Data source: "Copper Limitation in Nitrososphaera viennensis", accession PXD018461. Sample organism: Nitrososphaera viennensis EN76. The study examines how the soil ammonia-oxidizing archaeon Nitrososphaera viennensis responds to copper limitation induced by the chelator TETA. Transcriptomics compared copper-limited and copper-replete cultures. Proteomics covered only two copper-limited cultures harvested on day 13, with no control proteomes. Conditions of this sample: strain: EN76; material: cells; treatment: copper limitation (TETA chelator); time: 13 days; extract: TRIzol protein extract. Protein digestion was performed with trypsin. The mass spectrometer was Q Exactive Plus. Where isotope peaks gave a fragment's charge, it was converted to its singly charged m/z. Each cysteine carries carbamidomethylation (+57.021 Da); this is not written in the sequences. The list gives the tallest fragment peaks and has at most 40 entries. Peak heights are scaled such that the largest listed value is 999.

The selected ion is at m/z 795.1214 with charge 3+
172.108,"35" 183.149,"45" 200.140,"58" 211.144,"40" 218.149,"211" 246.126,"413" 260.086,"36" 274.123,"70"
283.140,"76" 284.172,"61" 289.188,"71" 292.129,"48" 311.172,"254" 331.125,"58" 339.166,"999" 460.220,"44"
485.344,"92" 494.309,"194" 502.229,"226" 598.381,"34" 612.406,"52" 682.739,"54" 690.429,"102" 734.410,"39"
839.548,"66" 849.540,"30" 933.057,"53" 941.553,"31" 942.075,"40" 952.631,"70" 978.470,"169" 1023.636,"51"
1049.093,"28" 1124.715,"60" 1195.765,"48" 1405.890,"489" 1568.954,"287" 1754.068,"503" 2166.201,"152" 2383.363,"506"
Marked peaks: [(218.149, "y_2"), (289.188, "y_3"), (612.406, "y_6"), (839.548, "y_8"), (952.631, "y_9"), (1124.715, "y_11"), (598.381, "y_12(2+)"), (1405.890, "y_14"), (1568.954, "y_15"), (1754.068, "y_17"), (339.166, "b_4"), (502.229, "b_5"), (978.470, "b_9"), (2166.201, "b_21"), (200.140, "y_2-H2O"), (933.057, "y_18-NH3(2+)"), (311.172, "a_4"), (2383.363, "parent"), (183.149, "PL-CO internal"), (211.144, "PL internal"), (292.129, "YQ internal")]
What it could be:
1. AN[-17.0265]GLYQGKYPLATALARPLIAAK, moderate
Measured neutral mass: 2382.342 Da